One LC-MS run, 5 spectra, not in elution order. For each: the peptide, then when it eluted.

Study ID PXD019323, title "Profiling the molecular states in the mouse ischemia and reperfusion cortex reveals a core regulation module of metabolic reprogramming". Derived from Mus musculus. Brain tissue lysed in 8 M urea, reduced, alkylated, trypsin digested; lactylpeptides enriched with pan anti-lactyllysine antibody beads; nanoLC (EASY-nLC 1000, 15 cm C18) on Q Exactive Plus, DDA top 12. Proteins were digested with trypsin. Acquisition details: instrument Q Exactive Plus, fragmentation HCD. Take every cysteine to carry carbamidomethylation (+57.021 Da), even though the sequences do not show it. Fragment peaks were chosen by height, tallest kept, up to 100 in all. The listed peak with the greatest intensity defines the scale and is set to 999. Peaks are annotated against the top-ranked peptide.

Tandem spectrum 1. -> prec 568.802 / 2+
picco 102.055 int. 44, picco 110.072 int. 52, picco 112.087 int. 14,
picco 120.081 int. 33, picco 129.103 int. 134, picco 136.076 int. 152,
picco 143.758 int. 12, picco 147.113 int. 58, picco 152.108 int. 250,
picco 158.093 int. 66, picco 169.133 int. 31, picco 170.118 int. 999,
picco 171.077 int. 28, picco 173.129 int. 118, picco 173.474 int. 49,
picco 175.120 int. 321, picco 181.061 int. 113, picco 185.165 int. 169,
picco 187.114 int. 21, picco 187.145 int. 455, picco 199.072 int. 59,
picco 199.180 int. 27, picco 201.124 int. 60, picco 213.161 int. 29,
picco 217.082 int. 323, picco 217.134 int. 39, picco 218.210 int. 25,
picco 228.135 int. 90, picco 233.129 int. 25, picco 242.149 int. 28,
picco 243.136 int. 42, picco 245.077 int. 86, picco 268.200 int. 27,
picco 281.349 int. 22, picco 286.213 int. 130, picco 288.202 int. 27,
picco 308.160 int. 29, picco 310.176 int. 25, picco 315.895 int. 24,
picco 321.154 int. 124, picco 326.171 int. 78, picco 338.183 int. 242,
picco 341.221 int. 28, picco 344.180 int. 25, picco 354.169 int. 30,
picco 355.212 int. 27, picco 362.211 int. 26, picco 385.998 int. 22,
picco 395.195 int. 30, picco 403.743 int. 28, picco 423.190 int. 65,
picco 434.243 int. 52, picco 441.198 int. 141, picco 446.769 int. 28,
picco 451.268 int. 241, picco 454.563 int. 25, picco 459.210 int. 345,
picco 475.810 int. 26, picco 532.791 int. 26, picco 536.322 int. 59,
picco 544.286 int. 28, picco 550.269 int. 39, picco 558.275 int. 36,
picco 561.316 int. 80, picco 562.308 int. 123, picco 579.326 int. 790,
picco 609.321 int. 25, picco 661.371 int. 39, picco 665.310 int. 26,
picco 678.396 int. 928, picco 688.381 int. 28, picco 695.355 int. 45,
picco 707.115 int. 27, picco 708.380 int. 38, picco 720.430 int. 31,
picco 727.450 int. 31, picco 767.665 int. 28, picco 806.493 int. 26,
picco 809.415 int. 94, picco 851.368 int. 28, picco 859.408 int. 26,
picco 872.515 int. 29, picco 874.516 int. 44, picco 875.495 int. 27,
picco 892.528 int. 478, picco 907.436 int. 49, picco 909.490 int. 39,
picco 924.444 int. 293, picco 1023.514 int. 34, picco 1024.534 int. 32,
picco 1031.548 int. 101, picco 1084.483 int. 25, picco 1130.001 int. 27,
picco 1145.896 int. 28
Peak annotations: 175.120 y1 +R; 338.183 y2 +Y; 451.268 y3 +L; 579.326 y4 +Q; 678.396 y5 +V; 892.528 y6 +K(hib); 446.769 y6 2+; 245.077 b2 +DE; 459.210 b3 +K(hib); 558.275 b4 +V; 158.093 y1-NH3; 321.154 y2-NH3; 434.243 y3-NH3; 561.316 y4-H2O; 661.371 y5-NH3; 875.495 y6-NH3; 441.198 b3-H2O; 217.082 a2; 228.135 int(VQ); 242.149 int(QL); 341.221 int(VQL); 102.055 imm(E); 112.087 imm(R-NH3); 136.076 imm(Y)
Candidate: DEK(hib)VQLYR
Confidence: 90%
Eluted at 20.1 min

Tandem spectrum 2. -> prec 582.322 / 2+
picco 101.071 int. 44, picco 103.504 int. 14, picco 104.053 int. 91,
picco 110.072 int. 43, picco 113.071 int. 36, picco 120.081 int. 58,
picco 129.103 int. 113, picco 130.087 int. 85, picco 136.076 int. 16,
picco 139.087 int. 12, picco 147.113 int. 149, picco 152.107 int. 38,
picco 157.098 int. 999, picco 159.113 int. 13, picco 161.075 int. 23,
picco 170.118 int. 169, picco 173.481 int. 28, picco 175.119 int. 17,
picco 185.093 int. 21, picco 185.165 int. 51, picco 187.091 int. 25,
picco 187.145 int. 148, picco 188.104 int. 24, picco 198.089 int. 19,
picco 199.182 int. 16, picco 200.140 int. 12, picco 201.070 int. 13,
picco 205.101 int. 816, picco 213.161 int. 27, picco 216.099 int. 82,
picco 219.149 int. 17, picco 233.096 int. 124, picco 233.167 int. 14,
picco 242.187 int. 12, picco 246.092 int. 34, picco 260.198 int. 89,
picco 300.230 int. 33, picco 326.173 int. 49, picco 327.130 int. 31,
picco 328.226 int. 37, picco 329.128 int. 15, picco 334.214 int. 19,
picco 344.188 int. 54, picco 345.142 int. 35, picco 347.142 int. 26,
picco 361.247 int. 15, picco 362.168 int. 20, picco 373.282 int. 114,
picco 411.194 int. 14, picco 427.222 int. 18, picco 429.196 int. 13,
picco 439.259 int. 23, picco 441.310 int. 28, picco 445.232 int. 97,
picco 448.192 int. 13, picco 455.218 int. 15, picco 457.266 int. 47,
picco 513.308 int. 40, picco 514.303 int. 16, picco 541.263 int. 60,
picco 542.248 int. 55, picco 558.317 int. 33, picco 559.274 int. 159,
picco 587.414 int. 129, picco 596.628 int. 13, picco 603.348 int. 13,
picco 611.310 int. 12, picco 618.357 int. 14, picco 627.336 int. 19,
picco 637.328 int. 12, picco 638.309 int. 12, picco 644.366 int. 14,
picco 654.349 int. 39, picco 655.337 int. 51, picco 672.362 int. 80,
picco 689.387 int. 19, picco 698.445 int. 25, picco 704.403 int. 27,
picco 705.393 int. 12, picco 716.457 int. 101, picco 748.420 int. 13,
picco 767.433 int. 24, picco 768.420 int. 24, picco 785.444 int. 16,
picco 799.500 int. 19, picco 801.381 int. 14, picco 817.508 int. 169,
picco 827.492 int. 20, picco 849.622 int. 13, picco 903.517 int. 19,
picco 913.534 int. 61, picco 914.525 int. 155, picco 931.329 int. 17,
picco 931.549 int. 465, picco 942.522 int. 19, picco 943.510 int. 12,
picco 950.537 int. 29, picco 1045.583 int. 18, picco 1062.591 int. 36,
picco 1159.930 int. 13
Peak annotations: 147.113 y1 +K; 260.198 y2 +L; 373.282 y3 +L; 587.414 y4 +K(hib); 716.457 y5 +E; 817.508 y6 +T; 931.549 y7 +N; 1062.591 y8 +M; 233.096 b2 +TM; 347.142 b3 +N; 448.192 b4 +T; 129.103 y1-H2O; 130.087 y1-NH3; 242.187 y2-H2O; 698.445 y5-H2O; 799.500 y6-H2O; 913.534 y7-H2O; 914.525 y7-NH3; 329.128 b3-H2O; 205.101 a2; 188.104 int(NT-CO); 198.089 int(NT-H2O); 216.099 int(NT); 246.092 int(MN); 300.230 int(K(hib)L-CO); 327.130 int(NTE-H2O); 328.226 int(K(hib)L); 345.142 int(NTE); 427.222 int(TEK(hib)-H2O); 439.259 int(EK(hib)L-H2O); 441.310 int(K(hib)LL); 445.232 int(TEK(hib)); 457.266 int(EK(hib)L); 558.317 int(TEK(hib)L); 559.274 int(NTEK(hib)); 104.053 imm(M)
Candidate: TMNTEK(hib)LLK
Confidence: 90%
Eluted at 22.1 min

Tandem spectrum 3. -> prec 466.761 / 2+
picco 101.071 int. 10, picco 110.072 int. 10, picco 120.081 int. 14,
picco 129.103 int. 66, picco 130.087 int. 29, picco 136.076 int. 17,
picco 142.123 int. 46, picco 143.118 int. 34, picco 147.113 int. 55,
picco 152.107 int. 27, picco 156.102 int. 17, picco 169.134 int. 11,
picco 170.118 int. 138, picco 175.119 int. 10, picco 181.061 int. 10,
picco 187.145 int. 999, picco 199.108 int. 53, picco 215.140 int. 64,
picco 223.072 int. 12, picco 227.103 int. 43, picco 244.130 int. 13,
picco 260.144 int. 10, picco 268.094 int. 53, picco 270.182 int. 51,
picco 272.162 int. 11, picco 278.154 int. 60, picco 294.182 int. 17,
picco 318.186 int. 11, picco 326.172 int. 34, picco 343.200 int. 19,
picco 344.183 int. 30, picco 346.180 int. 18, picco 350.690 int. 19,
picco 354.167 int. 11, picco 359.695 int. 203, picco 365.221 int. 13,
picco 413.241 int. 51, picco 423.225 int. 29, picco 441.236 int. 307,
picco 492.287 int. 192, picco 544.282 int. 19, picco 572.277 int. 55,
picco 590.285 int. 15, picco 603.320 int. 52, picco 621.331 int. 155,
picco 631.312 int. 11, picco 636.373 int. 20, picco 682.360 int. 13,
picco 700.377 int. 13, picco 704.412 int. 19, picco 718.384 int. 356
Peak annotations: 147.113 y1 +K; 278.154 y2 +M; 492.287 y3 +K(hib); 621.331 y4 +E; 718.384 y5 +P; 359.695 y5 2+; 215.140 b2 +TI; 441.236 b4 +PE; 129.103 y1-H2O; 130.087 y1-NH3; 260.144 y2-H2O; 603.320 y4-H2O; 700.377 y5-H2O; 350.690 y5-H2O 2+; 294.182 b3-H2O; 423.225 b4-H2O; 187.145 a2; 413.241 a4; 199.108 int(PE-CO); 227.103 int(PE); 318.186 int(K(hib)M-CO); 326.172 int(EK(hib)-H2O); 344.183 int(EK(hib)); 346.180 int(K(hib)M); 572.277 int(PEK(hib)M)
Candidate: TIPEK(hib)MK
Confidence: 90%
Eluted at 13.8 min

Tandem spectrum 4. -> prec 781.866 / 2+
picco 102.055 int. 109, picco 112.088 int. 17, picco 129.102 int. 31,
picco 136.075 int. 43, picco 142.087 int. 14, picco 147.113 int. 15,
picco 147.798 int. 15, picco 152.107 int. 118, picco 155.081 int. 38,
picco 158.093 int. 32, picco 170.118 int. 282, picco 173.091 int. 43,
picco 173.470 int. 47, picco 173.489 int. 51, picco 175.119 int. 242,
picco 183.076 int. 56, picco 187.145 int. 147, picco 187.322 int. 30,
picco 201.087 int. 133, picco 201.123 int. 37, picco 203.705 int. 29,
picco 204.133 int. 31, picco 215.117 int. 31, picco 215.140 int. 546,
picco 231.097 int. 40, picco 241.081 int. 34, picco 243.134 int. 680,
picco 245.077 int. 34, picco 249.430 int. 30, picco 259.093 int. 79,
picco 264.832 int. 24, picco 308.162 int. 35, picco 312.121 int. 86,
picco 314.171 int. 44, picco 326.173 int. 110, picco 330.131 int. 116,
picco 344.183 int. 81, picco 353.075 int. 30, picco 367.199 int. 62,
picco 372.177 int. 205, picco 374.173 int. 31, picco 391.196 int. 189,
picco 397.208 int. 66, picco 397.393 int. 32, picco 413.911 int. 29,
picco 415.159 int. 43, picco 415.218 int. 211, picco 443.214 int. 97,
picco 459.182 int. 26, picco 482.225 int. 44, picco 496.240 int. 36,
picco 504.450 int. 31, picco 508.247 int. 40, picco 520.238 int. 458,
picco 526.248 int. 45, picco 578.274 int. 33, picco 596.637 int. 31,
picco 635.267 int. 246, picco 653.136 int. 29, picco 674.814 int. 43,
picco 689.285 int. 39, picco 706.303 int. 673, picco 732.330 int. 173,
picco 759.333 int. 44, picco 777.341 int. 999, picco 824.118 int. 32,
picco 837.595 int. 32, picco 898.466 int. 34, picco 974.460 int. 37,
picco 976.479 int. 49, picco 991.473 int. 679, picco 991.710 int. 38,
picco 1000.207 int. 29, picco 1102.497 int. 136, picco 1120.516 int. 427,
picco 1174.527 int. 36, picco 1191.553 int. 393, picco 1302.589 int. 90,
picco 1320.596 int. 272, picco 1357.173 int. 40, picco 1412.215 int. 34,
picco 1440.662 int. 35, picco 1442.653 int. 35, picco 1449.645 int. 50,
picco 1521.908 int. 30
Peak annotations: 175.119 y1 +R; 391.196 y3 +SE; 520.238 y4 +E; 635.267 y5 +D; 706.303 y6 +A; 777.341 y7 +A; 991.473 y8 +K(hib); 496.240 y8 2+; 1120.516 y9 +E; 1191.553 y10 +A; 1320.596 y11 +E; 1449.645 y12 +E; 243.134 b2 +LE; 372.177 b3 +E; 443.214 b4 +A; 158.093 y1-NH3; 374.173 y3-NH3; 759.333 y7-H2O; 1102.497 y9-H2O; 1174.527 y10-NH3; 1302.589 y11-H2O; 215.140 a2; 344.183 a3; 415.218 a4; 173.091 int(EA-CO); 183.076 int(EA-H2O); 201.087 int(EA); 231.097 int(EE-CO); 241.081 int(EE-H2O); 245.077 int(DE); 259.093 int(EE); 312.121 int(EEA-H2O); 330.131 int(EEA); 102.055 imm(E); 112.088 imm(R-NH3)
Candidate: LEEAEK(hib)AADESER
Confidence: 90%
Eluted at 11.7 min

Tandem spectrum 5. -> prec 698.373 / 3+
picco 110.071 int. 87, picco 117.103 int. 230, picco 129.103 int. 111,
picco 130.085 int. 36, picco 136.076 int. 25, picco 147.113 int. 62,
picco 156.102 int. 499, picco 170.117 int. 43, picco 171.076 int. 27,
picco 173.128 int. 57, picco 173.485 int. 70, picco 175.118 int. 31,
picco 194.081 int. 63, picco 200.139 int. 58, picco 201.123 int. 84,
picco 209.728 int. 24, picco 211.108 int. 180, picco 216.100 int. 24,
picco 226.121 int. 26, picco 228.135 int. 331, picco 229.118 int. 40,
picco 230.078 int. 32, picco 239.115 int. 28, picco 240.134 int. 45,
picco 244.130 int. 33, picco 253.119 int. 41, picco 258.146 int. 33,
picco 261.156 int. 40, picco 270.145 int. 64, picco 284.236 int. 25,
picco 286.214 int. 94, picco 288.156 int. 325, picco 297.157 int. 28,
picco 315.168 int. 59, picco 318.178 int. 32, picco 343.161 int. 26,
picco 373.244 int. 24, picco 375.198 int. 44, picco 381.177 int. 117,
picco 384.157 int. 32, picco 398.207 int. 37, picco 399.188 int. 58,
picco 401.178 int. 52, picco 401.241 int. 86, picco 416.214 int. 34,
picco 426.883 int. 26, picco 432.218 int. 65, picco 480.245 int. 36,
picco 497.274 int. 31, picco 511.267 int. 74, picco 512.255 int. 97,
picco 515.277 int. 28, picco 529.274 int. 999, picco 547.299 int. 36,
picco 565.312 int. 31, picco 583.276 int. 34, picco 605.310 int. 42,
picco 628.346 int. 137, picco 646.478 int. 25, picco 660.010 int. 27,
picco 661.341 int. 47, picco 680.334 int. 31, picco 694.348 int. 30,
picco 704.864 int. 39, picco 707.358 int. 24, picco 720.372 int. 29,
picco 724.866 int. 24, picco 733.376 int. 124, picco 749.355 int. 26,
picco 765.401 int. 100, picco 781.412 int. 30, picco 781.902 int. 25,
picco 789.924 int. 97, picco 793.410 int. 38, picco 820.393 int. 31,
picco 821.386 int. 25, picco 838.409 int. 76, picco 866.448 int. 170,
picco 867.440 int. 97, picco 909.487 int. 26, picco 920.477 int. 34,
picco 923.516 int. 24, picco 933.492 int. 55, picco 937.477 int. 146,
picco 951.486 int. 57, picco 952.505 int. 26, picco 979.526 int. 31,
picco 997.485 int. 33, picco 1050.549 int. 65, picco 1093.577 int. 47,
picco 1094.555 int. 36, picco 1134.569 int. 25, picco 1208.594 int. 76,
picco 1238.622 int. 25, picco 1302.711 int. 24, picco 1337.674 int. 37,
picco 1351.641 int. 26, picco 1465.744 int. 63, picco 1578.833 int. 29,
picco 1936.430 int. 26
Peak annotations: 147.113 y1 +K; 261.156 y2 +N; 318.178 y3 +G; 375.198 y4 +G; 432.218 y5 +G; 529.274 y6 +P; 628.346 y7 +V; 765.401 y8 +H; 866.448 y9 +T; 979.526 y10 +I; 1093.577 y11 +N; 547.299 y11 2+; 1208.594 y12 +D; 661.341 y13 2+ +L; 704.864 y14 2+ +S; 1578.833 y16 +IG; 789.924 y16 2+; 933.492 y18 2+ +SK(lac); 228.135 b2 +VQ; 315.168 b3 +S; 515.277 b4 +K(lac); 258.146 b4 2+; 1465.744 b13; 733.376 b13 2+; 129.103 y1-H2O; 130.085 y1-NH3; 244.130 y2-NH3; 512.255 y6-NH3; 781.412 y16-NH3 2+; 211.108 b2-NH3; 297.157 b3-H2O; 497.274 b4-H2O; 724.866 b13-NH3 2+; 200.139 a2; 173.128 int(SL-CO); 201.123 int(SL); 216.100 int(QS); 229.118 int(LD); 230.078 int(DN); 239.115 int(TH); 270.145 int(SK(lac)-H2O); 288.156 int(SK(lac)); 343.161 int(LDN); 398.207 int(QSK(lac)-H2O); 401.241 int(SK(lac)I); 416.214 int(QSK(lac)); 110.071 imm(H)
Candidate: VQSK(lac)IGSLDNITHVPGGGNK
Confidence: 90%
Eluted at 26.2 min